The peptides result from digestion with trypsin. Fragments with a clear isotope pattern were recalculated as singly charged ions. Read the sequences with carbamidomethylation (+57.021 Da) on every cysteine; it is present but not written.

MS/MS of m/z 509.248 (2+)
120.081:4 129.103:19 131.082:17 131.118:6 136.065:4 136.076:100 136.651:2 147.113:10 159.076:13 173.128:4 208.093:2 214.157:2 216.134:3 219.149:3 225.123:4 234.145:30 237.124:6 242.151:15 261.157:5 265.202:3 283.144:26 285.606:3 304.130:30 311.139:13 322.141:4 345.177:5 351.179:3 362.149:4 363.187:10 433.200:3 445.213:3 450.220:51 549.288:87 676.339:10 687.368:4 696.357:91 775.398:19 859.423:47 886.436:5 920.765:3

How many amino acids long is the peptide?
Peptide length = 9 residues.

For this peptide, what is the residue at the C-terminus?
That is lysine (K).

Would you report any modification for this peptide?
No modifications to list.

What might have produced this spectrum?
GTYFVSESK
Probability: 99%

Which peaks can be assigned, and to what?
120.081 is immonium F; 129.103 is y1-H2O; 131.082 is a2; 136.076 is immonium Y; 147.113 is y1; 159.076 is b2; 216.134 is y2-H2O; 234.145 is y2; 283.144 is int(YF-CO); 304.130 is b3-H2O; 311.139 is int(YF); 322.141 is b3; 345.177 is y3-H2O; 363.187 is y3; 433.200 is y4-NH3; 450.220 is y4; 549.288 is y5; 696.357 is y6; 859.423 is y7

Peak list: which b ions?
b2 and b3.

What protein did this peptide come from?
Kinesin-like protein KIF20B isoform X1 (LOC113499871, A0A7E5W7P1, Trichoplusia ni), residues 777 to 785.

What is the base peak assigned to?
That's immonium Y at m/z 136.076, in other words the immonium ion of tyrosine.